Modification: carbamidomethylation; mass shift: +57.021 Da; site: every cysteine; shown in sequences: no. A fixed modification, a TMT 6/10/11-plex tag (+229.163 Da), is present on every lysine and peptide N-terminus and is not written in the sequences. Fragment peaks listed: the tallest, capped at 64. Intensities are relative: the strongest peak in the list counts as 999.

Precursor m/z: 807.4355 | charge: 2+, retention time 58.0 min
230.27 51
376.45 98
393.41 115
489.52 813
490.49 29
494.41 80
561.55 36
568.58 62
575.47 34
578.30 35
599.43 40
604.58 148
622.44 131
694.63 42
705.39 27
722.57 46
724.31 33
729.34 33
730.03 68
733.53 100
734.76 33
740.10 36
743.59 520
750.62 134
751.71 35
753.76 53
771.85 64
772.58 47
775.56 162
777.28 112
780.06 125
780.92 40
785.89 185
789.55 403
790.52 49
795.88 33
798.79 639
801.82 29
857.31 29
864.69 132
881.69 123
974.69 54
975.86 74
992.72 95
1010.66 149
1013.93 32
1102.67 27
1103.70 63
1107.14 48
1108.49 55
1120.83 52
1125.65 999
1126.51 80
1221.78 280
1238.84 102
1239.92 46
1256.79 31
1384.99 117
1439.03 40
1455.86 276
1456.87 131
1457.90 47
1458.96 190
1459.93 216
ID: YTQQMEDLK
Conf.: high
Chemical formula: C65[13C]8H118N14[15N]2O22S; Calculated monoisotopic mass: 1612.8536 Da; Error: +1.7 ppm; Bond coverage: 8 of 8; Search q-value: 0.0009; Protein match: Myosin-6 (Myh6, Q02566); Residues: 1310-1318; Protein's organism: Mus musculus; Peptide ends: one end was not made by the enzyme; Order not shown by the fragments: none
Explained peaks: 376.45 [y1] | 393.41 [b1] | 489.52 [y2] | 490.49 [y2 isotope] | 494.41 [b2] | 604.58 [y3] | 622.44 [b3] | 722.57 [a4] | 733.53 [y4 or b4-NH3] | 750.62 [b4] | 751.71 [b4 isotope] | 798.79 [prec-H2O²⁺] | 864.69 [y5] | 881.69 [b5] | 974.69 [y6-H2O] | 992.72 [y6] | 1010.66 [b6] | 1102.67 [y7-H2O] | 1103.70 [y7-NH3] | 1120.83 [y7] | 1125.65 [b7] | 1126.51 [b7 isotope] | 1221.78 [y8] | 1238.84 [b8] | 1239.92 [b8 isotope]

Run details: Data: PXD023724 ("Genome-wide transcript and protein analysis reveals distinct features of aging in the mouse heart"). The sample under study is from Mus musculus. Digest: trypsin. Instrument: Orbitrap Fusion (fragmentation by CID). Fragment tolerance: 0.5 m/z.